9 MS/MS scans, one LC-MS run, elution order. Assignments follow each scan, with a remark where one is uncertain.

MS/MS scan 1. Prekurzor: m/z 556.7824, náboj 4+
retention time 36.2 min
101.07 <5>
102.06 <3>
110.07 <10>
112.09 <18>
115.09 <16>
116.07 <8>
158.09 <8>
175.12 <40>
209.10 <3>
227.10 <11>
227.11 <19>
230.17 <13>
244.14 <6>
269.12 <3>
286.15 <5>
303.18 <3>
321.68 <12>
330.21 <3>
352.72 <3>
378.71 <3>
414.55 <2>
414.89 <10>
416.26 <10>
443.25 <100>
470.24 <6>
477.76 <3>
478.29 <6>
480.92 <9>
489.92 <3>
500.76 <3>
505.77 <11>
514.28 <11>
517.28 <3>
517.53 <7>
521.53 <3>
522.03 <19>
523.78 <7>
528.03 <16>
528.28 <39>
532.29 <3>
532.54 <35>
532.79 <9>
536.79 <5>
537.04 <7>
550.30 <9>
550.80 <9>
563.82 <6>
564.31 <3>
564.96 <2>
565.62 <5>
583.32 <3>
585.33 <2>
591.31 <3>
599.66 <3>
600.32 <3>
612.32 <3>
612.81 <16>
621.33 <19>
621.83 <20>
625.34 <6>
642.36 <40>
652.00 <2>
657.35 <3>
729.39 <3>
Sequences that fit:
1. (tmt)-ARTES(ph)RDVDSRPEIQR, probability 65%
2. (tmt)-ART(ph)ESRDVDSRPEIQR, probability 35%
Matched peaks for the first candidate: 175.12 [y(1)+]; 303.18 [y(2)+]; 416.26 [y(3)+]; 642.36 [y(5)+]; 321.68 [y(5)++]; 443.25 [y(7)++]; 500.76 [y(8)++]; 550.30 [y(9)++]; 158.09 [y(1)-NH3+]; 286.15 [y(2)-NH3+]; 528.28 [y(4)-NH3+]; 625.34 [y(5)-NH3+]; 378.71 [b(5)-H3PO4++]; 514.28 [b(7)-H3PO4++]; 563.82 [b(8)-H3PO4++]; 621.33 [b(9)-H3PO4++]; 532.29 [parent-H3PO4++++]; 227.10 [int(PE)]; 244.14 [int(SR)]; 470.24 [int(SRPE)]; 101.07 [immonium Q]; 102.06 [immonium E]; 112.09 [immonium R-NH3]; 230.17 [cleaved tag]; 550.80 [y(9)++ isotope]; 621.83 [b(9)-H3PO4++ isotope]

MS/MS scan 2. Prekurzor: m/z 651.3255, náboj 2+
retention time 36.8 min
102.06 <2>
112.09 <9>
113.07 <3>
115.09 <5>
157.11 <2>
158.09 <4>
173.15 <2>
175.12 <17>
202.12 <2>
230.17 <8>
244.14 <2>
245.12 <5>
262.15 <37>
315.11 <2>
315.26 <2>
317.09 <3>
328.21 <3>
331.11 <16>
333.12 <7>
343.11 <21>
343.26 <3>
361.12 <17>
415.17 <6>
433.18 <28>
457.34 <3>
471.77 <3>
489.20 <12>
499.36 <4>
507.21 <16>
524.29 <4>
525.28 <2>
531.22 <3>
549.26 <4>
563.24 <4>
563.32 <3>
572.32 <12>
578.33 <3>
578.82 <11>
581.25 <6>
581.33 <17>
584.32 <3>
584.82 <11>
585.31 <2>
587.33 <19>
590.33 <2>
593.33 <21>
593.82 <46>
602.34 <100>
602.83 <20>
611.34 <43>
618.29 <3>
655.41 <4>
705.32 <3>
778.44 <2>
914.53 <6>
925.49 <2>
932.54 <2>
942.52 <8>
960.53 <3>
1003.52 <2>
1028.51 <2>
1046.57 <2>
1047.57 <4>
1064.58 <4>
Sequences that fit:
1. (tmt)-LRSS(ph)ASESR, probability 85%
2. (tmt)-LRS(ph)SASESR, probability 15%
Matched peaks for the first candidate: 175.12 [y(1)+]; 262.15 [y(2)+]; 549.26 [y(5)+]; 343.26 [b(1)+]; 499.36 [b(2)+]; 157.11 [y(1)-H2O+]; 158.09 [y(1)-NH3+]; 244.14 [y(2)-H2O+]; 245.12 [y(2)-NH3+]; 618.29 [y(6)-H3PO4+]; 705.32 [y(7)-H3PO4+]; 655.41 [b(4)-H3PO4+]; 328.21 [b(4)-H3PO4++]; 942.52 [b(7)-H3PO4+]; 471.77 [b(7)-H3PO4++]; 315.26 [a(1)+]; 602.34 [parent-H3PO4++]; 102.06 [immonium E]; 112.09 [immonium R-NH3]; 230.17 [cleaved tag]

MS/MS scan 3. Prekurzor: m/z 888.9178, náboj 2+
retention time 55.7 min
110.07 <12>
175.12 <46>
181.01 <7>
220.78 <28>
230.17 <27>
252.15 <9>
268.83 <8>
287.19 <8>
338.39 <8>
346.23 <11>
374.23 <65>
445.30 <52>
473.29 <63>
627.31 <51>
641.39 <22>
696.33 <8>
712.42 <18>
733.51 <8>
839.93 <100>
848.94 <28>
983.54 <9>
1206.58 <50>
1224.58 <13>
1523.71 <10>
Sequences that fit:
1. (tmt)-GSVPAAAAES(ph)PSMHR, probability 98%
Matched peaks: 175.12 [y(1)+]; 627.31 [y(5)+]; 287.19 [b(1)+]; 374.23 [b(2)+]; 473.29 [b(3)+]; 641.39 [b(5)+]; 712.42 [b(6)+]; 983.54 [b(9)+]; 696.33 [y(6)-H3PO4+]; 1206.58 [y(12)-H3PO4+]; 346.23 [a(2)+]; 445.30 [a(3)+]; 839.93 [parent-H3PO4++]; 110.07 [immonium H]; 230.17 [cleaved tag]

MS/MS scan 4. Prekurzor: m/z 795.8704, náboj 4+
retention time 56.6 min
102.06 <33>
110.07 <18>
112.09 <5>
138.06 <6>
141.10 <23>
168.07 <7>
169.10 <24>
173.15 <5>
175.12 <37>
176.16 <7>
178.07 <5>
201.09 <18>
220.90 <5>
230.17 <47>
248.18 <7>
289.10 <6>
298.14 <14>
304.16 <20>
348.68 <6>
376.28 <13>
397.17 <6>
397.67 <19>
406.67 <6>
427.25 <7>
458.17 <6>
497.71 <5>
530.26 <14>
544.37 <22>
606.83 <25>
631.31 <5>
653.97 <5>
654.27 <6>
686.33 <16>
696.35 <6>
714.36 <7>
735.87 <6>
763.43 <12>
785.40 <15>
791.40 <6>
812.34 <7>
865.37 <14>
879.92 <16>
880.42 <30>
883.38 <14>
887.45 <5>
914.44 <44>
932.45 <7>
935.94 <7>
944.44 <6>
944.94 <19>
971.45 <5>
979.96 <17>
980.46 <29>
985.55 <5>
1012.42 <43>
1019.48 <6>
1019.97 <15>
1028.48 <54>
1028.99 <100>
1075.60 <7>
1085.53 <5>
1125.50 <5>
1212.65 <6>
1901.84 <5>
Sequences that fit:
1. (tmt)-S(ph)QEGTAEIPAEC(cam)QEEHSK(tmt)TPEER, probability 99%
Matched peaks: 175.12 [y(1)+]; 304.16 [y(2)+]; 530.26 [y(4)+]; 1075.60 [y(7)+]; 1212.65 [y(8)+]; 606.83 [y(8)++]; 735.87 [y(10)++]; 879.92 [y(12)++]; 944.44 [y(13)++]; 979.96 [y(14)++]; 1028.48 [y(15)++]; 397.17 [b(1)+]; 654.27 [b(3)+]; 812.34 [b(5)+]; 883.38 [b(6)+]; 1012.42 [b(7)+]; 1125.50 [b(8)+]; 791.40 [y(11)-NH3++]; 935.94 [y(13)-NH3++]; 971.45 [y(14)-NH3++]; 1019.48 [y(15)-H2O++]; 1019.97 [y(15)-NH3++]; 427.25 [b(2)-H3PO4+]; 714.36 [b(5)-H3PO4+]; 785.40 [b(6)-H3PO4+]; 865.37 [b(6)-H2O+]; 914.44 [b(7)-H3PO4+]; 141.10 [int(PA-CO)]; 169.10 [int(PA)]; 201.09 [int(AE)]; 289.10 [int(C(cam)Q)]; 298.14 [int(PAE)]; 458.17 [int(PAEC(cam))]; 102.06 [immonium E]; 110.07 [immonium H]; 112.09 [immonium R-NH3]; 230.17 [cleaved tag]; 880.42 [y(12)++ isotope]; 980.46 [y(14)++ isotope]; 1028.99 [y(15)++ isotope]

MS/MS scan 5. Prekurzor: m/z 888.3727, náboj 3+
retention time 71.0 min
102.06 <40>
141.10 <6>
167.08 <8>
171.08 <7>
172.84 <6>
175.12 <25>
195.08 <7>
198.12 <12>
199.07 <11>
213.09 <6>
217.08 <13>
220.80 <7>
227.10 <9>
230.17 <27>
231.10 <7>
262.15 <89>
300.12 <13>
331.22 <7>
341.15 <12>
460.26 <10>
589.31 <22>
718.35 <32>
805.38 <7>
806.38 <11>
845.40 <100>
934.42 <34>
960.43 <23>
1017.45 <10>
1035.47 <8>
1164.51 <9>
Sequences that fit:
1. (tmt)-TEEESETESEGS(ph)VDPEELDSR, probability 55%
2. (tmt)-TEEESETES(ph)EGSVDPEELDSR, probability 45%
Matched peaks for the first candidate: 175.12 [y(1)+]; 262.15 [y(2)+]; 845.40 [y(7)+]; 960.43 [y(8)+]; 331.22 [b(1)+]; 460.26 [b(2)+]; 589.31 [b(3)+]; 718.35 [b(4)+]; 805.38 [b(5)+]; 934.42 [b(6)+]; 1035.47 [b(7)+]; 1164.51 [b(8)+]; 1017.45 [b(7)-H2O+]; 199.07 [int(ES-H2O)]; 213.09 [int(DP)]; 217.08 [int(ES)]; 227.10 [int(PE)]; 231.10 [int(ET)]; 102.06 [immonium E]; 230.17 [cleaved tag]

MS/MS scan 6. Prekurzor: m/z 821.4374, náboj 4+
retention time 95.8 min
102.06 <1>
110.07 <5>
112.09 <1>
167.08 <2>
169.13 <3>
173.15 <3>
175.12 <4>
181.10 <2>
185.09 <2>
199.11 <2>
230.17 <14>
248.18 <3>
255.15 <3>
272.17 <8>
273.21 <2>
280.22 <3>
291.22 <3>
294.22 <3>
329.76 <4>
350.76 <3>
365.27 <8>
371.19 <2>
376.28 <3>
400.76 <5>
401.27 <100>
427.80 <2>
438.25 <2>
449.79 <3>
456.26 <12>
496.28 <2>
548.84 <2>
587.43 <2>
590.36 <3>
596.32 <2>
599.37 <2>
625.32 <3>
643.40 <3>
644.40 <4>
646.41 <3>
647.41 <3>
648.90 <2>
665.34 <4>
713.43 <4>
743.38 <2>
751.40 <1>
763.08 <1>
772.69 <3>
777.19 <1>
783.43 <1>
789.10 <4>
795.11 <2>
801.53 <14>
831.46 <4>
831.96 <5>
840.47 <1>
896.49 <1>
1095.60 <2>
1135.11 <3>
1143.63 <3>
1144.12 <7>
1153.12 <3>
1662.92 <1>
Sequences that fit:
1. (tmt)-K(tmt)VDPPTTVEPVSLGK(tmt)ADS(ph)AS(ph)PSPR, probability 50%
2. (tmt)-K(tmt)VDPPTTVEPVS(ph)LGK(tmt)ADSAS(ph)PSPR, probability 35%
Matched peaks for the first candidate: 175.12 [y(1)+]; 272.17 [y(2)+]; 456.26 [y(4)+]; 587.43 [b(1)+]; 294.22 [b(1)++]; 801.53 [b(3)+]; 401.27 [b(3)++]; 449.79 [b(4)++]; 548.84 [b(6)++]; 599.37 [b(7)++]; 648.90 [b(8)++]; 713.43 [b(9)++]; 255.15 [y(2)-NH3+]; 438.25 [y(4)-H2O+]; 596.32 [y(6)-H3PO4+]; 590.36 [b(7)-H2O++]; 167.08 [int(PS-H2O)]; 181.10 [int(PT-H2O)]; 185.09 [int(PS)]; 199.11 [int(PT)]; 496.28 [int(PPTTV)]; 625.32 [int(PPTTVE)]; 102.06 [immonium E]; 112.09 [immonium R-NH3]; 230.17 [cleaved tag]

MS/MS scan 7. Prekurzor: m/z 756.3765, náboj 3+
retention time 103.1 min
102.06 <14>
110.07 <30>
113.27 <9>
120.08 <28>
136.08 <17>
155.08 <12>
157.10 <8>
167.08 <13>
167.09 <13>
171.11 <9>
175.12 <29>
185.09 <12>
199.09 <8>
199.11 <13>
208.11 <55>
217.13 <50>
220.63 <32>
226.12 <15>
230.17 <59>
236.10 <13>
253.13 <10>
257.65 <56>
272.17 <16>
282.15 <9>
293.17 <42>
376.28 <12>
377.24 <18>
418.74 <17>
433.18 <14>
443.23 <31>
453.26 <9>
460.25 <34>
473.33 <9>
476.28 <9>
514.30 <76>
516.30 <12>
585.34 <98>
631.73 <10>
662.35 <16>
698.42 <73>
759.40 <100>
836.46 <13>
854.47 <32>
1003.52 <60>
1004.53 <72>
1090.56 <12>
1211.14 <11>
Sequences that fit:
1. (tmt)-FHALSS(ph)PQSPFPTTPTSR, probability 80%
2. (tmt)-FHALS(ph)SPQSPFPTTPTSR, probability 15%
Matched peaks for the first candidate: 175.12 [y(1)+]; 460.25 [y(4)+]; 662.35 [y(6)+]; 759.40 [y(7)+]; 1003.52 [y(9)+]; 1090.56 [y(10)+]; 377.24 [b(1)+]; 514.30 [b(2)+]; 257.65 [b(2)++]; 585.34 [b(3)+]; 293.17 [b(3)++]; 698.42 [b(4)+]; 443.23 [y(4)-NH3+]; 854.47 [b(6)-H3PO4+]; 157.10 [int(SP-CO)]; 167.08 [int(SP-H2O)]; 171.11 [int(PT-CO)]; 185.09 [int(SP)]; 199.11 [int(PT)]; 226.12 [int(PQ)]; 110.07 [immonium H]; 120.08 [immonium F]; 230.17 [cleaved tag]; 1004.53 [y(9)+ isotope]

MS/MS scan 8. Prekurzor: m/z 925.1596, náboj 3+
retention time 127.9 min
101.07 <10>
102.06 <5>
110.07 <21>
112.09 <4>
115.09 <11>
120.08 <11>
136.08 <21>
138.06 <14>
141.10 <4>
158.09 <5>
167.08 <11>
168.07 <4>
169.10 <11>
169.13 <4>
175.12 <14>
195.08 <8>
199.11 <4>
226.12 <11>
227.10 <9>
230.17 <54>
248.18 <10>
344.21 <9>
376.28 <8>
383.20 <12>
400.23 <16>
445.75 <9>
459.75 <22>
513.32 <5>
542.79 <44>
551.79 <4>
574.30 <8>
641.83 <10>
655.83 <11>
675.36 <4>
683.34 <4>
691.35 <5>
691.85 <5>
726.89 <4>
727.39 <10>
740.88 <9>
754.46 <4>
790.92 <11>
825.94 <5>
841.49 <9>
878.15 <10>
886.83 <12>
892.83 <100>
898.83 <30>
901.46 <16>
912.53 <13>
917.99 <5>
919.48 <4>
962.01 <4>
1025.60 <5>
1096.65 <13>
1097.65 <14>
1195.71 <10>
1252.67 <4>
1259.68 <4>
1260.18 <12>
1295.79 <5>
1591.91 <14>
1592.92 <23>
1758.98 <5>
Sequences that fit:
1. (tmt)-NTETSRPS(ph)PEAVVALASLQLPAGR, probability 99%
Matched peaks: 175.12 [y(1)+]; 400.23 [y(4)+]; 513.32 [y(5)+]; 754.46 [y(7)+]; 841.49 [y(8)+]; 912.53 [y(9)+]; 1025.60 [y(10)+]; 1096.65 [y(11)+]; 1195.71 [y(12)+]; 1591.91 [y(16)+]; 344.21 [b(1)+]; 574.30 [b(3)+]; 675.36 [b(4)+]; 459.75 [b(6)++]; 158.09 [y(1)-NH3+]; 383.20 [y(4)-NH3+]; 901.46 [b(6)-NH3+]; 542.79 [b(8)-H3PO4++]; 655.83 [b(10)-H3PO4++]; 691.35 [b(11)-H3PO4++]; 740.88 [b(12)-H3PO4++]; 825.94 [b(14)-H3PO4++]; 917.99 [b(16)-H3PO4++]; 919.48 [parent-NH3+++]; 226.12 [int(PAG)]; 101.07 [immonium Q]; 102.06 [immonium E]; 112.09 [immonium R-NH3]; 230.17 [cleaved tag]; 691.85 [b(11)-H3PO4++ isotope]; 1097.65 [y(11)+ isotope]; 1592.92 [y(16)+ isotope]

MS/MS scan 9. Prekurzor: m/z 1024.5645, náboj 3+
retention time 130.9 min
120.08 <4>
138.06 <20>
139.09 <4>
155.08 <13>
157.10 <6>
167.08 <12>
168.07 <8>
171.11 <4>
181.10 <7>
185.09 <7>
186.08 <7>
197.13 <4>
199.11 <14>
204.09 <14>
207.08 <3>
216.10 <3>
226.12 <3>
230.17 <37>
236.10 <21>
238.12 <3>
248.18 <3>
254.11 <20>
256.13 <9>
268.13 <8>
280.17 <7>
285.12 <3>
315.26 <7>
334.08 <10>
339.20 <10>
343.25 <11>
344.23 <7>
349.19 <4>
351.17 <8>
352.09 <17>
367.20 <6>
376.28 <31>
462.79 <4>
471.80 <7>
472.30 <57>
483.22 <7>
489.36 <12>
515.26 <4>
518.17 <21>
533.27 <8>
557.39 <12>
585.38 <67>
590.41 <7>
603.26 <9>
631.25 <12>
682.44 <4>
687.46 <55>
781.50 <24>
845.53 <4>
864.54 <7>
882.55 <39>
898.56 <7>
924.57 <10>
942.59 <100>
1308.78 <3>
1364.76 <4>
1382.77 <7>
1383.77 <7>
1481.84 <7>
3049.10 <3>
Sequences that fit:
1. (tmt)-IEIPVTPTSQSVPSS(ph)PSIPGTPTLK(tmt), probability 60%
2. (tmt)-IEIPVTPTSQSVPSSPS(ph)IPGTPTLK(tmt), probability 25%
3. (tmt)-IEIPVTPTSQSVPS(ph)SPSIPGTPTLK(tmt), probability 10%
Matched peaks for the first candidate: 376.28 [y(1)+]; 489.36 [y(2)+]; 590.41 [y(3)+]; 687.46 [y(4)+]; 344.23 [y(4)++]; 845.53 [y(6)+]; 942.59 [y(7)+]; 471.80 [y(7)++]; 343.25 [b(1)+]; 472.30 [b(2)+]; 585.38 [b(3)+]; 682.44 [b(4)+]; 781.50 [b(5)+]; 882.55 [b(6)+]; 1382.77 [b(11)+]; 1481.84 [b(12)+]; 924.57 [y(7)-H2O+]; 462.79 [y(7)-H2O++]; 1308.78 [y(11)-H3PO4+]; 864.54 [b(6)-H2O+]; 1364.76 [b(11)-H2O+]; 315.26 [a(1)+]; 557.39 [a(3)+]; 155.08 [int(PG)]; 157.10 [int(PS-CO)]; 167.08 [int(PS-H2O)]; 171.11 [int(TP-CO)]; 181.10 [int(TP-H2O)]; 185.09 [int(PS)]; 197.13 [int(PV)]; 199.11 [int(TP)]; 216.10 [int(SQ)]; 238.12 [int(PGT-H2O)]; 256.13 [int(PGT)]; 334.08 [int(PSS(ph)-H2O)]; 352.09 [int(PSS(ph))]; 230.17 [cleaved tag]; 1383.77 [b(11)+ isotope]

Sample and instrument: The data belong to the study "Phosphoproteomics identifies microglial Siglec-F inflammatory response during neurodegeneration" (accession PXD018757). The sample under study is from Mus musculus. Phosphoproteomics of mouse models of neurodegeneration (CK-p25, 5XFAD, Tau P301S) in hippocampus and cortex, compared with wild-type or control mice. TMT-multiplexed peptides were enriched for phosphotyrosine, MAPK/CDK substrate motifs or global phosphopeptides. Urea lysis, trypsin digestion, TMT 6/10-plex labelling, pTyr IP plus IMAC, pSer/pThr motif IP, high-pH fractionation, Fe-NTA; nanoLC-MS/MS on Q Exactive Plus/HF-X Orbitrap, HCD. Recorded for this sample: method: TMT labelled, phosphopeptide enrichment, LC-MS/MS. Proteolysis: trypsin. Frag. method: HCD.